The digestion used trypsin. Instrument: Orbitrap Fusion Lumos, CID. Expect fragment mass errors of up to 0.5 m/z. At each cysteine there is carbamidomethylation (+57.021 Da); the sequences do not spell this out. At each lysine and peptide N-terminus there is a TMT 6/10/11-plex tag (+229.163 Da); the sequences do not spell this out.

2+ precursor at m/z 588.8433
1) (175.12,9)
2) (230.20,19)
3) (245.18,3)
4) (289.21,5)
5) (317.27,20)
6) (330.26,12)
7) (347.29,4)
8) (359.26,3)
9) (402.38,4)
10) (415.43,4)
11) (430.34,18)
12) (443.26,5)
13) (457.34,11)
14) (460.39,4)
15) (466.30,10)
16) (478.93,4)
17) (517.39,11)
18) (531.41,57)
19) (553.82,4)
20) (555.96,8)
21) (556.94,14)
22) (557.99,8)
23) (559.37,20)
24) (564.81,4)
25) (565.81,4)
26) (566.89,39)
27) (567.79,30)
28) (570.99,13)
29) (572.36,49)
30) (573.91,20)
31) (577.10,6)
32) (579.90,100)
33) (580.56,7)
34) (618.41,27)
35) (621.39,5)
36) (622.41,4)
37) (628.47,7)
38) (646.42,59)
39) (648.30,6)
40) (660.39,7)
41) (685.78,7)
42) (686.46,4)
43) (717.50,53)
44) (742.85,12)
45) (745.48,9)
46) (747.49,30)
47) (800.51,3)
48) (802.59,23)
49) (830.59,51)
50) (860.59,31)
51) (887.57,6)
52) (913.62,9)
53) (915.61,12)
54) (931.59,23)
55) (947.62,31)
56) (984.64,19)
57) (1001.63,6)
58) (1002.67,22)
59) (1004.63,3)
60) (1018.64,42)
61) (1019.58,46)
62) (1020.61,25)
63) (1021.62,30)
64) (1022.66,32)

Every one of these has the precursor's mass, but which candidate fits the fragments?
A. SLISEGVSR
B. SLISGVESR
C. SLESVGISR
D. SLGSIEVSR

Answer: C
The counts of b and y ions that match are 7 for A, 8 for B, 13 for C and 9 for D.

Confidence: secure, 99%
Peak identities: 579.90 -> parent-H2O++, 646.42 -> b4, 531.41 -> y5, 860.59 -> y8, 747.49 -> y7, 618.41 -> y6, 802.59 -> b6, 1002.67 -> b8, 317.27 -> b1, 559.37 -> b3, 984.64 -> b8-H2O, 430.34 -> b2, 915.61 -> b7, 175.12 -> y1, 745.48 -> b5, 628.47 -> b4-H2O, 289.21 -> a1, 402.38 -> a2, 245.18 -> y2-NH3